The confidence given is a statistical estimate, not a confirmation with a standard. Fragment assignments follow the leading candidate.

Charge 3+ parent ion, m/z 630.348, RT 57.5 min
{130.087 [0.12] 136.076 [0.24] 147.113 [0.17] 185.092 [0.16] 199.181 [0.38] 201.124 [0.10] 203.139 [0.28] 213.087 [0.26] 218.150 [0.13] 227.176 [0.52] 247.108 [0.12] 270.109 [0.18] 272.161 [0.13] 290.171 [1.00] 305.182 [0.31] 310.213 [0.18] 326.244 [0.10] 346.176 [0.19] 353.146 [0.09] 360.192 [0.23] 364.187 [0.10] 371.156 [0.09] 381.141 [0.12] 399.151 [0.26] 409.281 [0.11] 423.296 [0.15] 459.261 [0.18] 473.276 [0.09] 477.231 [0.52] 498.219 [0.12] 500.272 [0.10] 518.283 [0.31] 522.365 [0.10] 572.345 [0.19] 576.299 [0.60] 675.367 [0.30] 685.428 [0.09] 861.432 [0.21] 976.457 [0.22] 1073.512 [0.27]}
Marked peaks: {"576.299": "y6", "477.231": "y5", "227.176": "b2", "199.181": "a2", "305.182": "y3", "675.367": "y7", "1073.512": "y11", "399.151": "internal PDGE", "213.087": "internal PD", "136.076": "immonium Y", "976.457": "y10", "861.432": "y9", "346.176": "internal VYT-H2O", "572.345": "b5-H2O", "270.109": "internal PDG", "147.113": "y1", "185.092": "internal PD-CO", "218.150": "y2", "498.219": "internal PDGEV", "130.087": "y1-NH3", "326.244": "b3", "201.124": "y2-NH3", "364.187": "internal VYT", "685.428": "b6-H2O"}
Interpretation: LLVYTILPDGEVVGDSAK - 0.99
Modified residues: none | Theoretical neutral mass: 1888.0193 Da | Protein: Alpha-2-macroglobulin (A2M, F6RI47) | Species: Equus caballus | Stretches of unproven order: Y4-L7, G10-E11, G14-D15

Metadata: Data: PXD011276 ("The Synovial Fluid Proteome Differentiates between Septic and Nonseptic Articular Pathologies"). The biological source of the sample is Equus caballus. Sample details: material: synovial fluid; health: osteochondrosis; extract: ProteoMiner low-abundance protein enrichment, on-bead tryptic digest. Protease: trypsin. Acquisition instrument: Q Exactive.